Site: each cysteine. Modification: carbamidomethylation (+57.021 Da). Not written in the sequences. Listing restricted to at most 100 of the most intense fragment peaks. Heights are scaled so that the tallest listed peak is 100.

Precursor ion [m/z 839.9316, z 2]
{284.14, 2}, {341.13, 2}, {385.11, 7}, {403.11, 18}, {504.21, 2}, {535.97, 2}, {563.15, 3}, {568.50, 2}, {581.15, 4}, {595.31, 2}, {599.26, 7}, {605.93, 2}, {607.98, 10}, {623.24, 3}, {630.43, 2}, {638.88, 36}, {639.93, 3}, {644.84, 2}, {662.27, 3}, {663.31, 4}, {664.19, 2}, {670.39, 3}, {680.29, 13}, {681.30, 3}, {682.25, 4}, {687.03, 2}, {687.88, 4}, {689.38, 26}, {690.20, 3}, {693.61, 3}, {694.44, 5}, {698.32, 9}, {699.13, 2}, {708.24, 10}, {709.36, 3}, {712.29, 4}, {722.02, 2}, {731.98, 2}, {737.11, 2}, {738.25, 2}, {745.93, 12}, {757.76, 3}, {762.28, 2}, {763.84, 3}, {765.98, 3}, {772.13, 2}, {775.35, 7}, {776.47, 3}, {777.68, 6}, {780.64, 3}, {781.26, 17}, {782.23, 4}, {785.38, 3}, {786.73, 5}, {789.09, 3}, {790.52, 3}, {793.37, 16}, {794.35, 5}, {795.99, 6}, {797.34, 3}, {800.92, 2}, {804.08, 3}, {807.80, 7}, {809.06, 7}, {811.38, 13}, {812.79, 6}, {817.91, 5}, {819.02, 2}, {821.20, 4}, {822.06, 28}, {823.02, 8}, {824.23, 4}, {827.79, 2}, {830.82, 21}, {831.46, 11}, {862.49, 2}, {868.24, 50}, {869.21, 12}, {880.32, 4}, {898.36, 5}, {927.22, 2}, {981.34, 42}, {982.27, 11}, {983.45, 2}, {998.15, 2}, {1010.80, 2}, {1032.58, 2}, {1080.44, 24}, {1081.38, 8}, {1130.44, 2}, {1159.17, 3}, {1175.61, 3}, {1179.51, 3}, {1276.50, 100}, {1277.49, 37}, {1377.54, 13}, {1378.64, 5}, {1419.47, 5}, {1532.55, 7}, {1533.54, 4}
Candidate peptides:
1. STLTPVVISNM[+31.9898]DEIK | high, 90%
Elemental formula: C71H123N17O27S; Calculated monoisotopic mass: 1677.8495 Da; Mass error: -0.5 ppm; Backbone bonds with an ion: 9 of 14; Protein match: PTS system glucose-specific EIIA component (crr, P69783); Protein's organism: Escherichia coli; Precursor neutral mass: 1677.849 Da; Residues the ladder does not order: S1-T2, N10-M11, D12-K15
Fragment assignments:
mz,ion
1276.50,y(11)
868.24,y(7)
981.34,y(8)
1277.49,y(11) isotope
638.88,y(11) 2+
689.38,y(12) 2+
1080.44,y(9)
830.82,p-H2O 2+
403.11,b(4)
781.26,y(6)
793.37,b(8)-H2O
680.29,b(7)-H2O
1377.54,y(12)
811.38,b(8)
869.21,y(7) isotope
745.93,y(13) 2+
982.27,y(8) isotope
698.32,b(7)
1081.38,y(9) isotope
599.26,b(6)
385.11,b(4)-H2O
898.36,b(9)
794.35,b(8)-H2O isotope
1378.64,y(12) isotope
782.23,y(6) isotope
880.32,b(9)-H2O
1179.51,y(10)
1175.61,b(11)
681.30,b(7)-H2O isotope
504.21,y(4)
284.14,b(3)-H2O
699.13,b(7) isotope

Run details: The specimen is from Escherichia coli. Experimental condition: method: C18 nanoLC, Orbitrap Fusion Lumos, positive mode, DDA CID. The digestion used trypsin. Precursors were fragmented using CID. Fragment tolerance: 0.5 m/z.